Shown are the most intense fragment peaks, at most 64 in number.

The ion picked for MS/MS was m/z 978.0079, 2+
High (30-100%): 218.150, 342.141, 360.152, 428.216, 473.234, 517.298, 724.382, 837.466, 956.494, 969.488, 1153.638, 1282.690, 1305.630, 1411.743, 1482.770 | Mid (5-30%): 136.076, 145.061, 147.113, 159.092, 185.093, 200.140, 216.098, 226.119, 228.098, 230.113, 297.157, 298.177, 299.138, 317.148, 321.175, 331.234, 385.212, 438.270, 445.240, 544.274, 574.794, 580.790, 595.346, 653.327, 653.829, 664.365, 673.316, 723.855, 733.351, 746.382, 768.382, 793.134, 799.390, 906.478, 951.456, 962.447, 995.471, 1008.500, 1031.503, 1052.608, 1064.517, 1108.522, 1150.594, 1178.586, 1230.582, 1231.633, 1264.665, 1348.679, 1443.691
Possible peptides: {"[Carbamyl]-TTNIAEETSKIETYIAK": "confident"}
Matched intensity: 57% | Bond coverage: 13 of 16 | Source protein: Zinc finger and BTB domain-containing protein 38 (ZBTB38, Q8NAP3) | Residues: 805-821 | Organism: Homo sapiens
Interpreted peaks: Imm-Y at 136.08, b1 at 145.06, y1 at 147.11, y2-H2O at 200.14, internal TN at 216.10, y2 at 218.15, b2-H2O at 228.10, y3 at 331.23, b3-H2O at 342.14, b3 at 360.15, internal NIAE at 428.22, a4 at 445.24, b4 at 473.23, b5 at 544.27, y5 at 595.35, b6 at 673.32, y6 at 724.38, y7 at 837.47, parent-NH3++ at 969.49, y9 at 1052.61, y10 at 1153.64, y11 at 1282.69, y12 at 1411.74, b13-H2O at 1443.69, y13 at 1482.77

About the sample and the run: The sample is from Homo sapiens. The sample: strain: U2OS; treatment: untreated; time: 0 h; extract: His10-SUMO-2 conjugate purification (denaturing). Digested with trypsin. Fragmentation by HCD.